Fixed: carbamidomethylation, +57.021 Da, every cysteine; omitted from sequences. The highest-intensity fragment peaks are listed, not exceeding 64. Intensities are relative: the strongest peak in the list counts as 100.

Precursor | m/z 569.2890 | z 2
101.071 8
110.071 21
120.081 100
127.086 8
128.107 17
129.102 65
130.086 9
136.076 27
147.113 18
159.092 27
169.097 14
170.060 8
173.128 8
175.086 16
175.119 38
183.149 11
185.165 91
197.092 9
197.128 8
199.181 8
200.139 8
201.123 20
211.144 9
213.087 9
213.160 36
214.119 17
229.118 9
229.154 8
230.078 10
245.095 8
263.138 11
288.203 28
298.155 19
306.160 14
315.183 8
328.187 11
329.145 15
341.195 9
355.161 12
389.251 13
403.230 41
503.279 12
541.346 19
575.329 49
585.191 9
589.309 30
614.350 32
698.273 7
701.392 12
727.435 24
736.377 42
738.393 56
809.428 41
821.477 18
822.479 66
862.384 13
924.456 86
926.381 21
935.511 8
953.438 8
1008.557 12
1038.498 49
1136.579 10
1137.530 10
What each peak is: y1+ 175.119, y2+ 288.203, y3+ 389.251, y4+ 575.329, y5+ 738.393, y6+ 809.428, y7+ 924.456, y8+ 1038.498, b2+ 214.119, b3+ 329.145, b2-NH3+ 197.092, imm(Y) 136.076, imm(W) 159.092
Shortlist: {"VNDAYWTLR": "firm"}
PTMs: none
Chemical formula: C52H76N14O15
Mass error: +1.7 ppm
Intensity explained: 31%
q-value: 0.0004
Measured neutral mass: 1136.563 Da
Order not shown by the fragments: none

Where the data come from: In terms of species, the sample is from Nicotiana benthamiana. Experimental condition: material: leaf nuclear fractions and isolated Cajal bodies; extract: fluorescence-activated sorted nuclei and particles, crosslink reversed; method: label-free, Orbitrap Exploris 480, top20 HCD; pooled peak list. For digestion, trypsin was used. Where isotope peaks gave a fragment's charge, it was converted to its singly charged m/z.